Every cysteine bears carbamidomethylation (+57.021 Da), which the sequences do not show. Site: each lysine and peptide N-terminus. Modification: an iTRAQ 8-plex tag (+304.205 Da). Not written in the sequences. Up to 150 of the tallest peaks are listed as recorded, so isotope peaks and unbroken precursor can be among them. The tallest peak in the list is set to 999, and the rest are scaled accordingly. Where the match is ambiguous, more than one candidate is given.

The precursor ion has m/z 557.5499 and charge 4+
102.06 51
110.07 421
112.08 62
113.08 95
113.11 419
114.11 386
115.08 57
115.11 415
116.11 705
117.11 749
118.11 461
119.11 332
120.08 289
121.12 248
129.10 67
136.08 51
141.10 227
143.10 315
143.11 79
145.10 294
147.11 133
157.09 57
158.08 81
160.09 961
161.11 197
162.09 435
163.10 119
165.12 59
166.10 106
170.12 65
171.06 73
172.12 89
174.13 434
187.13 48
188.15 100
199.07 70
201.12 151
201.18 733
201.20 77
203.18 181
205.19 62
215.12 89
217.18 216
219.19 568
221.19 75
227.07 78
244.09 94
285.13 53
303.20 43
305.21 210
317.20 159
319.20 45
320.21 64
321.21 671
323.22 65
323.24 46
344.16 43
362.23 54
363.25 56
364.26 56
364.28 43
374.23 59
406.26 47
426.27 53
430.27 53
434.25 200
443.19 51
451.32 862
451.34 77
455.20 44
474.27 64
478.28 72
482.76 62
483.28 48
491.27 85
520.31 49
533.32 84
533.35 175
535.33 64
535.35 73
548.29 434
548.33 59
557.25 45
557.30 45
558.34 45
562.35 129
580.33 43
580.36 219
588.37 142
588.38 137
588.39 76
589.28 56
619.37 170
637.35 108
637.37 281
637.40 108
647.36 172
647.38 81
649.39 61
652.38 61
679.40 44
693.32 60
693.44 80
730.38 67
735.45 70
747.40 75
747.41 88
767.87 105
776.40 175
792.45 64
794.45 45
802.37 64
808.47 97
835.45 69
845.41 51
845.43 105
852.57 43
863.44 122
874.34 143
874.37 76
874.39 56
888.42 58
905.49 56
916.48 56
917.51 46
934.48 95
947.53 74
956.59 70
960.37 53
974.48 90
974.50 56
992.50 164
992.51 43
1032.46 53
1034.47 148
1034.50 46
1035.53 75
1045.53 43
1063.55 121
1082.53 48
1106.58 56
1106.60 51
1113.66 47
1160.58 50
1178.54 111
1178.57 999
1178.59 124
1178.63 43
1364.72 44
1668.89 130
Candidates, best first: {"GGRGDTGSADIQDLEK": "near certain"}
Modifications: only the fixed ones
Chemical formula: C78[13C]14H155N27[15N]2O34
Theoretical neutral mass: 2226.1702 Da
Explained intensity: 31%
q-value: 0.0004
Species: Mus musculus
Observed mass: 2226.170 Da
Order taken from the database: G2-D5, T6-S8, I11-Q12
Peak annotations: reporter ion at 113.11, reporter ion at 114.11, reporter ion at 115.11, reporter ion at 116.11, reporter ion at 117.11, reporter ion at 118.11, reporter ion at 119.11, reporter ion at 121.12, b1 at 362.23, y1 at 451.32, y2-H2O at 562.35, y2 at 580.36, y3 at 693.44, b5-NH3 at 730.38, b5 at 747.40, b13^2 at 767.87, y4 at 808.47, b8-H2O at 974.50, b8 at 992.50, b9-H2O at 1045.53, b9 at 1063.55, b10 at 1178.57

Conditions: The sample was sourced from Mus musculus. Conditions of this sample: material: cultured fibroblast cells; time: 24 h treatment; medium: DMEM with 10% fetal bovine serum; mixed in run: normal NIH-3T3 and Ras-transformed NIH-3T3 cells treated with vehicle (DMSO), geldanamycin, PU-H71 or pochoxime A. The proteins were cleaved with trypsin. The measurements were made on TripleTOF 5600.